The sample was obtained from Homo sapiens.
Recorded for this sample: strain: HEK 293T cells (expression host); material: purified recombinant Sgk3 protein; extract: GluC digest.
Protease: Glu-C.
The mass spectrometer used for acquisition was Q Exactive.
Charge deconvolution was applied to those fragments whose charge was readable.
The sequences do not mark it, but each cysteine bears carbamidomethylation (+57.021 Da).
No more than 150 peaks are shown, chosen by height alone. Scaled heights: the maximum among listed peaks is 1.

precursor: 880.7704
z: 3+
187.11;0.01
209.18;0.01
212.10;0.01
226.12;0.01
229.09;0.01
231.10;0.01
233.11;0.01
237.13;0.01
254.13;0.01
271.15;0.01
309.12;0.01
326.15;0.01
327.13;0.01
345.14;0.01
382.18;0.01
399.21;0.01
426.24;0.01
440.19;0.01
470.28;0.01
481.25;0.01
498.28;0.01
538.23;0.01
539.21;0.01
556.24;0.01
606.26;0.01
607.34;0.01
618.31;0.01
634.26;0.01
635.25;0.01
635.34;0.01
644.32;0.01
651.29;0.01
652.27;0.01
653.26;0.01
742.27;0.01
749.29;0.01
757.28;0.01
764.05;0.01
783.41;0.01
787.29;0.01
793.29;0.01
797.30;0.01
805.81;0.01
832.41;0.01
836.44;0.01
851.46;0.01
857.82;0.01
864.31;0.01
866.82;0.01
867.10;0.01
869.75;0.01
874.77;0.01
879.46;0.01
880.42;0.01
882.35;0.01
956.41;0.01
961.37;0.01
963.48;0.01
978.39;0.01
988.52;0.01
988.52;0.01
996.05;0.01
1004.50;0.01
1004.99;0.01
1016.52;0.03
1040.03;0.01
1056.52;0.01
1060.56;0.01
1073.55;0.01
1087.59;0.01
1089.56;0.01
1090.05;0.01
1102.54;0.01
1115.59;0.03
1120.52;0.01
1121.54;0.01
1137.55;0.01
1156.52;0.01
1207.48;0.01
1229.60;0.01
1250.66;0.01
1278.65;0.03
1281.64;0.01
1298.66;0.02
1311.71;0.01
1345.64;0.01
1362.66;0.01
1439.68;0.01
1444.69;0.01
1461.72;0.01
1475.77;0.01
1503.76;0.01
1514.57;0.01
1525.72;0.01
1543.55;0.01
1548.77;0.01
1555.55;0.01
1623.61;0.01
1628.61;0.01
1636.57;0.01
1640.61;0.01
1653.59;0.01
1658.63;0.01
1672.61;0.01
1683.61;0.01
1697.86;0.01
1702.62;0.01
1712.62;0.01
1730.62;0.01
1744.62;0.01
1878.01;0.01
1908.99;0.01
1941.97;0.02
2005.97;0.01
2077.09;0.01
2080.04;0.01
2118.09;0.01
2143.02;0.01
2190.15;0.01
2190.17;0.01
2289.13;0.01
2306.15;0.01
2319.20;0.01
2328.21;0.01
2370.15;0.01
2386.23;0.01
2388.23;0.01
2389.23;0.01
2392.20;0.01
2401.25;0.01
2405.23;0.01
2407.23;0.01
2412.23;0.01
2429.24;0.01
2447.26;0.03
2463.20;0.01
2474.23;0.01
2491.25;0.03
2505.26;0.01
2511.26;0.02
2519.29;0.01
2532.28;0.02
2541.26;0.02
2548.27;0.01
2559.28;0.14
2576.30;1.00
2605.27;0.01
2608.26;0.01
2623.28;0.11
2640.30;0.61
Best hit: NRQVHPFHVYPQPGM(ox)QRFRTE
Reliability: fairly confident, 90%
Calculated mass: 2639.2928 Da; Matched intensity: 35%; Bond coverage: 10 of 20; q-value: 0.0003
Assignments: 836.44 (y6), 1137.55 (y9), 1362.66 (y11), 1525.72 (y12), 2005.97 (y16), 2143.02 (y17), 2370.15 (y19), 271.15 (b2), 399.21 (b3), 498.28 (b4), 635.34 (b5), 1016.52 (b8), 1115.59 (b9), 1278.65 (b10), 1503.76 (b12), 2392.20 (b19), 231.10 (y2-18), 1073.55 (y9-64), 1120.52 (y9-17), 1298.66 (y11-64), 1345.64 (y11-17), 1461.72 (y12-64), 1697.86 (y14-64), 1941.97 (y16-64), 2306.15 (y19-64), 254.13 (b2-17), 382.18 (b3-17), 481.25 (b4-17), 618.31 (b5-17), 2328.21 (b19-64), 2429.24 (b20-64), 470.28 (a4), 607.34 (a5), 988.52 (a8), 1087.59 (a9), 1250.66 (a10), 1475.77 (a12), 874.77 (p-18^3), 2640.30 (p)